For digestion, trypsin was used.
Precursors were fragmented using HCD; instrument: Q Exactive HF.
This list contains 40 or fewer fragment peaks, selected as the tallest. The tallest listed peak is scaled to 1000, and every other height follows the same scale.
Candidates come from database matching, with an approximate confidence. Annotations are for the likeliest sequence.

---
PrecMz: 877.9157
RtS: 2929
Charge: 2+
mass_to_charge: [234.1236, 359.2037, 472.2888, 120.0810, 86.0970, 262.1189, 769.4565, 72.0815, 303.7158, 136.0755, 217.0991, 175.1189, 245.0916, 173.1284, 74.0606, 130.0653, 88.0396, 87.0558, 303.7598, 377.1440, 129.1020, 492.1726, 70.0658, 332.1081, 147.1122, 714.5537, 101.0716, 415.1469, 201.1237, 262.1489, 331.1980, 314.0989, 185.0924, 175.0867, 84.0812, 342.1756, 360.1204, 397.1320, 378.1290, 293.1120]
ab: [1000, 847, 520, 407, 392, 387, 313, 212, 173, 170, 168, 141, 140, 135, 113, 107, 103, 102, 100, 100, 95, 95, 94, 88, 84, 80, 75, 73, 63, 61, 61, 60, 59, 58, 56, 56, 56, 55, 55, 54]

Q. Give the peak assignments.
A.
y1	175.1189
y2	262.1489
y3	359.2037
y4	472.2888
y7	769.4565
b2	262.1189
b3	377.1440
b4	492.1726
y3-NH3	342.1756
b2-NH3	245.0916
b3-NH3	360.1204
a1	87.0558
a2	234.1236
internal TV-CO	173.1284
internal PS	185.0924
internal TV	201.1237
internal YE	293.1120
internal DDT-H2O	314.0989
internal DDT	332.1081
internal FDD	378.1290
immonium P	70.0658
immonium V	72.0815
immonium T	74.0606
immonium L/I	86.0970
immonium D	88.0396
immonium F	120.0810
immonium Y	136.0755

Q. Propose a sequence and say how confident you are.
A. NFDDTTYEPTVLPSR [99%]